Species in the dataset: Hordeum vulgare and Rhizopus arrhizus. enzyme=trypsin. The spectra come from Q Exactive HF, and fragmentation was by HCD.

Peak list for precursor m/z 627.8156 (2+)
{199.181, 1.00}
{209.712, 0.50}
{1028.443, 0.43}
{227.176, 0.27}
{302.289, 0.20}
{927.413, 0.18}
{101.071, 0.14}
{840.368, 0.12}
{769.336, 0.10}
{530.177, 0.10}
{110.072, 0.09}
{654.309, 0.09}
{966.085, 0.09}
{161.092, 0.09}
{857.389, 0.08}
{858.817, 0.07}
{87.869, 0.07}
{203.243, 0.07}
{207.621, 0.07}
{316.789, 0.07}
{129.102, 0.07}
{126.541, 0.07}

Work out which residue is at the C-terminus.
Lysine, symbol K.

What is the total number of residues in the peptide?
Peptide length = 11 residues.

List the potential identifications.
LITSADYEQSK (99%)

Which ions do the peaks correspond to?
imm(Q) = 101.071, y1-H2O = 129.102, a2 = 199.181, b2 = 227.176, y5 = 654.309, y6 = 769.336, y7 = 840.368, y8 = 927.413, y9 = 1028.443

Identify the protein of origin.
Aldoketomutase (G6F51_010975, A0A9P7C4U1, Rhizopus oryzae), residues 35 to 45; number of other genes with the same peptide: 1.